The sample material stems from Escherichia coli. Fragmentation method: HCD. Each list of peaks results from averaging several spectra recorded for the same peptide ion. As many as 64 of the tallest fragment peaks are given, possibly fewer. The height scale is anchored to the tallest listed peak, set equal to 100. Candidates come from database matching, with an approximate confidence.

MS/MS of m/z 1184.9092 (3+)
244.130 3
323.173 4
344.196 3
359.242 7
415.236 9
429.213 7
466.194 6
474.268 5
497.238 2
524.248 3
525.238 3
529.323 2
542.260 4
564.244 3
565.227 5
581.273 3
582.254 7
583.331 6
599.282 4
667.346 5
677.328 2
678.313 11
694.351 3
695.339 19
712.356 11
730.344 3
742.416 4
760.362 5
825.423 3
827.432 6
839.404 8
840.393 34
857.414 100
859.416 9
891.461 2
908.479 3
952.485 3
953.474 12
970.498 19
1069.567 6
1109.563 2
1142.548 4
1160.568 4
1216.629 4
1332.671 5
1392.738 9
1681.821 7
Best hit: E(-18.01)AN(+0.98)NLGIPVFAIVDTNSDPDGVDFVIPGNDDAIR
Confidence: low
Could also be: E(-18.01)ANN(+0.98)LGIPVFAIVDTNSDPDGVDFVIPGNDDAIR - very low
Fragment annotation for the first candidate: 344.196 (internal-PVF); 359.242 (y(3)); 415.236 (internal-PVFA); 429.213 (y(8)^2); 474.268 (y(4)); 497.238 (a(5)); 525.238 (b(5)); 564.244 (b(6)-H2O); 565.227 (b(6)-NH3); 582.254 (b(6)); 667.346 (a(7)); 677.328 (b(7)-H2O); 678.313 (b(7)-NH3); 695.339 (b(7)); 760.362 (y(7)); 839.404 (y(8)-H2O); 840.393 (y(8)-NH3); 857.414 (y(8)); 891.461 (b(9)); 952.485 (y(9)-H2O); 953.474 (y(9)-NH3); 970.498 (y(9)); 1069.567 (y(10)); 1109.563 (b(11)); 1216.629 (y(11)); 1681.821 (y(16)-H2O)